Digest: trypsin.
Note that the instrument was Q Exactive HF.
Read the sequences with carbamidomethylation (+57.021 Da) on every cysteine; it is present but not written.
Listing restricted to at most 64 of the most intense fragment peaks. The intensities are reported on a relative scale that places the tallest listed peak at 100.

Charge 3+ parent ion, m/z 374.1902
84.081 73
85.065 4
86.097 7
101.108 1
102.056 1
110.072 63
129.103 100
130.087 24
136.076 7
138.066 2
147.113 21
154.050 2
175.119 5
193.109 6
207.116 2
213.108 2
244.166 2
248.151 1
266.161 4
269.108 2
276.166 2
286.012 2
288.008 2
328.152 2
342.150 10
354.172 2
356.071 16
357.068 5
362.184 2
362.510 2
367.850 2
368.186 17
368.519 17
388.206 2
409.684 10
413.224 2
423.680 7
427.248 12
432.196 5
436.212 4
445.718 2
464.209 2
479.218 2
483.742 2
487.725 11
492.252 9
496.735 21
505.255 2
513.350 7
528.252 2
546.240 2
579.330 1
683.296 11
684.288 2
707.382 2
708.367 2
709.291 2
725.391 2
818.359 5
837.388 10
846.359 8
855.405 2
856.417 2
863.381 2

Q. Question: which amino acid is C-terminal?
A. Lysine, symbol K.

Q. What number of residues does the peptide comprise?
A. Peptide length = 8 residues.

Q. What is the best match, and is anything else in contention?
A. HMREEYKK (99%)

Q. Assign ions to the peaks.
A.
147.113,y1 +K
492.252,y7^2
269.108,b2 +HM
213.108,b3^2 +R
683.296,b5 +EE
342.150,b5^2
846.359,b6 +Y
423.680,b6^2
487.725,b7^2 +K
129.103,y1-18
130.087,y1-17
483.742,y7-17^2
479.218,b7-17^2
818.359,a6
368.186,p-18^3
368.519,p-17^3
84.081,immonium K-17
101.108,immonium K
102.056,immonium E
110.072,immonium H
136.076,immonium Y